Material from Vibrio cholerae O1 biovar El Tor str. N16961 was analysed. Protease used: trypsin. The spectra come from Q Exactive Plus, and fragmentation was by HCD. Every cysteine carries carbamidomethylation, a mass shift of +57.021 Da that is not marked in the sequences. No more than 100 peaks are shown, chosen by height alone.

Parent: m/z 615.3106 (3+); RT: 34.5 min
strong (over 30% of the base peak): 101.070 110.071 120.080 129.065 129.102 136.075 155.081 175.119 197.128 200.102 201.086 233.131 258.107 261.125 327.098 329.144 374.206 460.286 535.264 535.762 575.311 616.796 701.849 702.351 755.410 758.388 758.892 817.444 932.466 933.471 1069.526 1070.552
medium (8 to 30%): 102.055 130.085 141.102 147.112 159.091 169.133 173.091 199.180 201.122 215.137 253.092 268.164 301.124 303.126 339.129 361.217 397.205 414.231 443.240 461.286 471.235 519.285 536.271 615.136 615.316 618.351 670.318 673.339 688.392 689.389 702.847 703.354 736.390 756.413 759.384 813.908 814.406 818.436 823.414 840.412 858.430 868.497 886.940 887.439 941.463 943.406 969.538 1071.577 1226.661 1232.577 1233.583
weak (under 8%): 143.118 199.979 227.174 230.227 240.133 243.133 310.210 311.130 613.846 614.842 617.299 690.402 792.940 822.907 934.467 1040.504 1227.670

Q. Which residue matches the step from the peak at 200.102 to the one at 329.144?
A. The spacing comes out at 129.042. That corresponds to glutamate (E), residue mass 129.043.

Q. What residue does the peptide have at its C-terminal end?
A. R (arginine).

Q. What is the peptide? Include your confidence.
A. AGAEIGLYHDELDVSVR
ID confidence: very high, 99%

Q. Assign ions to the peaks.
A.
  101.070 a2
  102.055 imm(E)
  110.071 imm(H)
  129.065 b2
  136.075 imm(Y)
  173.091 AE-CO internal
  175.119 y1
  200.102 b3
  201.086 AE internal
  215.137 EI-CO internal
  243.133 EI internal
  253.092 HD internal
  258.107 GAE internal
  311.130 b4-H2O
  329.144 b4
  361.217 y3
  460.286 y4
  461.286 y4 M+1
  471.235 GLYH internal
  535.264 y9^2
  535.762 y9^2 M+1
  575.311 y5
  673.339 y11^2
  688.392 y6
  701.849 y12^2
  702.351 y12^2 M+1
  702.847 y12^2 M+2
  703.354 y12^2 M+3
  758.388 y13^2
  758.892 y13^2 M+1
  813.908 y14-H2O^2
  814.406 y14-H2O^2 M+1
  817.444 y7
  822.907 y14^2
  823.414 y14^2 M+1
  858.430 y15^2
  886.940 y16^2
  887.439 y16^2 M+1
  932.466 y8
  933.471 y8 M+1
  934.467 y8 M+2
  1069.526 y9
  1232.577 y10
  1233.583 y10 M+1